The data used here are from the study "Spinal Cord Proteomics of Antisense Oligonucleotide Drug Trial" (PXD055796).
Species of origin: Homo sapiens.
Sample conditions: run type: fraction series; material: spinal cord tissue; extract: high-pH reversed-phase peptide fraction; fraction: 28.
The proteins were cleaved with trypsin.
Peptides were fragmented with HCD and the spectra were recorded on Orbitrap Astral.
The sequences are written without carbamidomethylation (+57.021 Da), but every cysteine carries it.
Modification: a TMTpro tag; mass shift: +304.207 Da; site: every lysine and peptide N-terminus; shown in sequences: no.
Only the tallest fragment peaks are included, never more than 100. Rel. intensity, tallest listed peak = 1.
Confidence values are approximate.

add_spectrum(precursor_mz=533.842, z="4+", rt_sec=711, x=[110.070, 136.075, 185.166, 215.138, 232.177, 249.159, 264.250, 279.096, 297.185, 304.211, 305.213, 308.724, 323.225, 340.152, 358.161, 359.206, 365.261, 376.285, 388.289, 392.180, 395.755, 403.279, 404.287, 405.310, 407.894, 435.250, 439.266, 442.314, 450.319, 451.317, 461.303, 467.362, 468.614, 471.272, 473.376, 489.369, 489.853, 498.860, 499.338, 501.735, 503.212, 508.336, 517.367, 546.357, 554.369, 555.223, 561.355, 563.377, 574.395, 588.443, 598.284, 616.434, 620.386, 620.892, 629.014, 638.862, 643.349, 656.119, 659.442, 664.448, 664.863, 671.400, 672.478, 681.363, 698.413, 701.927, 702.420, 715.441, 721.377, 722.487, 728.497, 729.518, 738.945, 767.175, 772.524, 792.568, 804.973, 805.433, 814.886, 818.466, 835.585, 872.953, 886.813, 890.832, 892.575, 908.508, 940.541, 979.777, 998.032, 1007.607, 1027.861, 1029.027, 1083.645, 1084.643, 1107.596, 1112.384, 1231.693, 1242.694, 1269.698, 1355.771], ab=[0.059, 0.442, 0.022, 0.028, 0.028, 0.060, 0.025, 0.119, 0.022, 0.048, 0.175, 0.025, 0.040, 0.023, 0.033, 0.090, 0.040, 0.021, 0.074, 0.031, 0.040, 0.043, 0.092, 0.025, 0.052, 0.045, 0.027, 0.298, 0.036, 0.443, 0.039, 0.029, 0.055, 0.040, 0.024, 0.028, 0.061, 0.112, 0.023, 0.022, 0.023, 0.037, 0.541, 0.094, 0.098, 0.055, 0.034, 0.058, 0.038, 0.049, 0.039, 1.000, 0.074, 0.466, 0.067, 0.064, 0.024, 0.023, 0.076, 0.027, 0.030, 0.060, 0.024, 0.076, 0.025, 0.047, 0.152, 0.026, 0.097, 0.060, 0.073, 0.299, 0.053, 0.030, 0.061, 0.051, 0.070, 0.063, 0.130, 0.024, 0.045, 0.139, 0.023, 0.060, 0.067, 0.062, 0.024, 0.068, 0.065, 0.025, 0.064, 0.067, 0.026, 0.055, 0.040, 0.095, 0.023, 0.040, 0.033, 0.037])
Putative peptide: VLVLYDEIKK
Confidence: toss-up, 50%
Competing matches: VLVLYDELKK, toss-up, 50%
I/L variants: identical fragment masses.
Assignments, taking the likeliest candidate:
616.43: b3
517.37: b2
620.89: y5^2
451.32: y1
136.08: imm Y
729.52: b4
442.31: y2^2
305.21: whole tag
702.42: y6^2
279.10: internal-YD
498.86: y3^2
554.37: y4-18^2
404.29: b1
892.58: b5
563.38: y4^2
468.61: y6^3
588.44: a3
358.16: internal-DEI
392.18: internal-LYD
489.37: a2
1007.61: b6
340.15: internal-DEI-18
376.29: a1